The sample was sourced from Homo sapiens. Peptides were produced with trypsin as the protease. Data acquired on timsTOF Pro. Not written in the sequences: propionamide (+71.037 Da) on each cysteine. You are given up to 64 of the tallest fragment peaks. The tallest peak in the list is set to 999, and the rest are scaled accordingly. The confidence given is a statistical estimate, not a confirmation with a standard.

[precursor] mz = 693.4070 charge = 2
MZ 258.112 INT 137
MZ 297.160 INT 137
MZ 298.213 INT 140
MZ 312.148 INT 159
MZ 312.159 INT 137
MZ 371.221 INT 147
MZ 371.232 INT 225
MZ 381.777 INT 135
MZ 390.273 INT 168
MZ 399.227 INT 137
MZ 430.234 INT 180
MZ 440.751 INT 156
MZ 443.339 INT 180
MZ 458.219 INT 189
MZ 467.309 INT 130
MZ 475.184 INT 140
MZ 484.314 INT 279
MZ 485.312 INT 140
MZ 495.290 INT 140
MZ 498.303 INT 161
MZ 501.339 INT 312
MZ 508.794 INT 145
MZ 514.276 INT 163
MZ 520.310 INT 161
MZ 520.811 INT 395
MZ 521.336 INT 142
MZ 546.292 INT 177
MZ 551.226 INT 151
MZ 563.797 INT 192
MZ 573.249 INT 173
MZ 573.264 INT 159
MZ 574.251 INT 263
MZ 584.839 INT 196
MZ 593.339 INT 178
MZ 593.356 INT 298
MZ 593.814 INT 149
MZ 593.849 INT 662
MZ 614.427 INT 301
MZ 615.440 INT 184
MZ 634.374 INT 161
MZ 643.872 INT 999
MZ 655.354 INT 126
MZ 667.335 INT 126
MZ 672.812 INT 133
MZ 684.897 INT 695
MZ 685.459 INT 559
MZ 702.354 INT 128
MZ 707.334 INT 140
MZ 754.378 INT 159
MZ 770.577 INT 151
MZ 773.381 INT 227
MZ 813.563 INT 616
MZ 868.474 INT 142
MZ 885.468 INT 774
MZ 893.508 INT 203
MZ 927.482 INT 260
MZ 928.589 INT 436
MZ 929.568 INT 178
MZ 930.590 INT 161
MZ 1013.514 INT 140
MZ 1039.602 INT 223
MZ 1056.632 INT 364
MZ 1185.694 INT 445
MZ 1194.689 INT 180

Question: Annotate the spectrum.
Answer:
* 501.339 = y4
* 614.427 = y5 +I
* 685.459 = y6 +A
* 813.563 = y7 +K
* 928.589 = y8 +D
* 1056.632 = y9 +Q
* 1185.694 = y10 +E
* 593.339 = y10^2
* 643.872 = y11^2 +T
* 458.219 = b4
* 573.249 = b5 +D
* 885.468 = b8 +KAI
* 371.232 = y3-17
* 484.314 = y4-17
* 1039.602 = y9-17
* 520.310 = y9-17^2
* 584.839 = y10-17^2
* 312.159 = b3-18
* 754.378 = b7-18
* 684.897 = precursor-17^2
* 298.213 = int AIL

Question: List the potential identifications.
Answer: VTEQDKAILQLK
Chance of being right: 0.99

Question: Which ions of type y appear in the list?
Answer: y4, y5, y6, y7, y8, y9, y10 and y11.

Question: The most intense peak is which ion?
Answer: m/z: 643.872 | Ion: y11^2 | Description: the last 11 residues (TEQDKAILQLK), charge 2+

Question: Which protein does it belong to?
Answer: Charged multivesicular body protein 6 (CHMP6, Q96FZ7), residues 13 to 24.

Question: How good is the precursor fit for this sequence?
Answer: The theoretical m/z is 693.4036, which gives an error of +5.0 ppm.